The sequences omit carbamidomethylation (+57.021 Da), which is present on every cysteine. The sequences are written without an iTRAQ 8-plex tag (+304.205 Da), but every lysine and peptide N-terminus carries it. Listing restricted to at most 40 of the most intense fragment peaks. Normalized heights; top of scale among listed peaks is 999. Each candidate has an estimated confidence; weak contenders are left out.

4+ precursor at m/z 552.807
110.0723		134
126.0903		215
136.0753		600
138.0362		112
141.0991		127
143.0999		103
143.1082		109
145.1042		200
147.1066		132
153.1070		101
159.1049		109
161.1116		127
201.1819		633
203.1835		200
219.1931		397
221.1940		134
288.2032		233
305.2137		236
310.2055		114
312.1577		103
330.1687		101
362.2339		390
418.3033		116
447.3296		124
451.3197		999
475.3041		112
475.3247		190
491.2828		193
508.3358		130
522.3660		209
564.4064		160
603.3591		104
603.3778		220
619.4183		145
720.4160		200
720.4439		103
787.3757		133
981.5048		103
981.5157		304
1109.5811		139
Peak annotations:
| m/z | ion |
|---|---|
| 451.3197 | y(1) +K |
| 564.4064 | y(2) +L |
| 981.5157 | b(5) |
| 1109.5811 | b(6) +Q |
| 787.3757 | b(10)^2+ |
| 136.0753 | imm Y |
| 305.2137 | tag ion |
Shortlist: {"REIYDQYGEDALK": "80%", "RELYDQYGEDALK": "5%"}
The sequence fits with Ile and with Leu.

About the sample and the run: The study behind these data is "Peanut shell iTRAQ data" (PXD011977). Sample: Arachis hypogaea. Conditions of this sample: run type: fraction series; material: shell; extract: high-pH reversed-phase peptide fraction; itraq channels: mixed treatment conditions. enzyme=trypsin. The experiment used TripleTOF 5600 as its mass spectrometer.